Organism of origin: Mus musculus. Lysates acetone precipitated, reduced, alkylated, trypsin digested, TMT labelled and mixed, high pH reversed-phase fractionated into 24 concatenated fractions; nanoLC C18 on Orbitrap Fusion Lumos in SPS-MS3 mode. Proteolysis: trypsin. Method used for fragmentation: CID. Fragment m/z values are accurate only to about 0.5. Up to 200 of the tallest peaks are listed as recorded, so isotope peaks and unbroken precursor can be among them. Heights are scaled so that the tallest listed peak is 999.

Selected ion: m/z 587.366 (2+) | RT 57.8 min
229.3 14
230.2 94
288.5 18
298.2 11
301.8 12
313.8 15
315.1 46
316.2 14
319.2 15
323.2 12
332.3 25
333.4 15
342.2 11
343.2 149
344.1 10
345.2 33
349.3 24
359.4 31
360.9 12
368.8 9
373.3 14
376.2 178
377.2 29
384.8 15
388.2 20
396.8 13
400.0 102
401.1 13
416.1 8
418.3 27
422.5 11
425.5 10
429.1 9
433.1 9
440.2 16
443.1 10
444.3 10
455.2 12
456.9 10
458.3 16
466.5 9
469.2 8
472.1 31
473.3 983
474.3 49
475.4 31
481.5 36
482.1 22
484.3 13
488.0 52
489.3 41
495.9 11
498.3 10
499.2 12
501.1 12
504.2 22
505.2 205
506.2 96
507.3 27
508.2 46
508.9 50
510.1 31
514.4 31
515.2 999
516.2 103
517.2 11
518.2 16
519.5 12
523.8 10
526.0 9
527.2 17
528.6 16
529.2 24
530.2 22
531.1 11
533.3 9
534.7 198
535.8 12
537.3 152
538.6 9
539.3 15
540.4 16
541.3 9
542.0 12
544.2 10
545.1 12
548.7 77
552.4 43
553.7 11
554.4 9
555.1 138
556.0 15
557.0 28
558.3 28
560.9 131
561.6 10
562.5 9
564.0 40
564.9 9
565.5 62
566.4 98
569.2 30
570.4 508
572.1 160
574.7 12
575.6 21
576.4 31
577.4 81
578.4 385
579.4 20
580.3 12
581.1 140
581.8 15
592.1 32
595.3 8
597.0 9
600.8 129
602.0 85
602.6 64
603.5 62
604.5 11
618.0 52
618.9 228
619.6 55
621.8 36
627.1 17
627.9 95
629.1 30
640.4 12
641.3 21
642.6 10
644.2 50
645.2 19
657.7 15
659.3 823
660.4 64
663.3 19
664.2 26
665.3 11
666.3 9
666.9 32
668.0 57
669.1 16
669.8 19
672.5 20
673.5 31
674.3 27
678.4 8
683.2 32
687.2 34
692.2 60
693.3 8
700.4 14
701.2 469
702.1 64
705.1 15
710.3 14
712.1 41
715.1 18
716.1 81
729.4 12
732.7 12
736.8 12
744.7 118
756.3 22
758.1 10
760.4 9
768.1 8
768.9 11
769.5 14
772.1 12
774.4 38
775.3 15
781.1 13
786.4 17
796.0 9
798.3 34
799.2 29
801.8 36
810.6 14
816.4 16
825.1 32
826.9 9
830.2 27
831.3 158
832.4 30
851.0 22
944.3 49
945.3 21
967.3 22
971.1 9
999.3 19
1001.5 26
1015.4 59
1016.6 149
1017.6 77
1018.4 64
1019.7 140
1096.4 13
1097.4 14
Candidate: (tmt)-LGDSVPK(tmt) 99%
Modified residues: a TMT 6/10/11-plex tag on the N-terminus and a TMT 6/10/11-plex tag on K7 | Chemical formula: C47[13C]8H94N10[15N]2O15 | Explained intensity: 45% | Backbone bonds with an ion: 6 of 6 | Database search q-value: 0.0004 | From protein: Kinesin-like protein KIF1B (Kif1b, Q60575) | Location: 1518-1524 | Protein's organism: Mus musculus | Neutral mass: 1172.717 Da
Identified fragments: 376.2 [y1] | 473.3 [y2] | 572.1 [y3] | 659.3 [y4] | 774.4 [y5] | 831.3 [y6] | 343.2 [b1] | 400.0 [b2] | 515.2 [b3] | 701.2 [b5] | 798.3 [b6] | 555.1 [y3-NH3] | 315.1 [a1] | 578.4 [precursor-H2O^2] | 377.2 [y1 isotope] | 401.1 [b2 isotope] | 474.3 [y2 isotope] | 516.2 [b3 isotope] | 556.0 [y3-NH3 isotope] | 660.4 [y4 isotope] | 702.1 [b5 isotope] | 775.3 [y5 isotope] | 832.4 [y6 isotope]